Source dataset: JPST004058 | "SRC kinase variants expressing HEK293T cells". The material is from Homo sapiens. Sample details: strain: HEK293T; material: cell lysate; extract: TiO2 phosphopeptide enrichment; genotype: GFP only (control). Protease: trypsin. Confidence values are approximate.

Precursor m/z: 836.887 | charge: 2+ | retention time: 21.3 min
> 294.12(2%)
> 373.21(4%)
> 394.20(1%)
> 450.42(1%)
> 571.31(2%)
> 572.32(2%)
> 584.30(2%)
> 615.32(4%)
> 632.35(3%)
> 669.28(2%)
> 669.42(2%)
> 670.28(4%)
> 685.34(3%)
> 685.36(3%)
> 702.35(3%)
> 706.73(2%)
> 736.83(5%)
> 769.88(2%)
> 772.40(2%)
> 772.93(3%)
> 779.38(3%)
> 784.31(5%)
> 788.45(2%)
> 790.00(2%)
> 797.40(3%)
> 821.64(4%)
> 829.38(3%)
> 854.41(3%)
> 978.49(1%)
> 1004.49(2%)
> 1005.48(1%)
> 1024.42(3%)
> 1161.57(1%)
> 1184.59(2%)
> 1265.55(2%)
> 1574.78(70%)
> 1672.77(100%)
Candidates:
1. TASLTSAASVDGNRS(+79.97)R [60%]
2. another sequence or form [40%]
Observed mass: 1671.759 Da
Labelled peaks:
> 294.12(2%) [unknown]
> 373.21(4%) [b(4)]
> 394.20(1%) [unknown]
> 450.42(1%) [unknown]
> 571.31(2%) [y(5)-H3PO4]
> 572.32(2%) [unknown]
> 584.30(2%) [unknown]
> 615.32(4%) [unknown]
> 632.35(3%) [unknown]
> 669.28(2%) [y(5)]
> 669.42(2%) [unknown]
> 670.28(4%) [unknown]
> 685.34(3%) [unknown]
> 685.36(3%) [b(8)-H2O]
> 702.35(3%) [unknown]
> 706.73(2%) [unknown]
> 736.83(5%) [unknown]
> 769.88(2%) [unknown]
> 772.40(2%) [unknown]
> 772.93(3%) [unknown]
> 779.38(3%) [unknown]
> 784.31(5%) [y(6)]
> 788.45(2%) [unknown]
> 790.00(2%) [unknown]
> 797.40(3%) [unknown]
> 821.64(4%) [unknown]
> 829.38(3%) [unknown]
> 854.41(3%) [unknown]
> 978.49(1%) [unknown]
> 1004.49(2%) [b(11)]
> 1005.48(1%) [unknown]
> 1024.42(3%) [y(9)-NH3]
> 1161.57(1%) [unknown]
> 1184.59(2%) [unknown]
> 1265.55(2%) [unknown]
> 1574.78(70%) [unknown]
> 1672.77(100%) [precursor]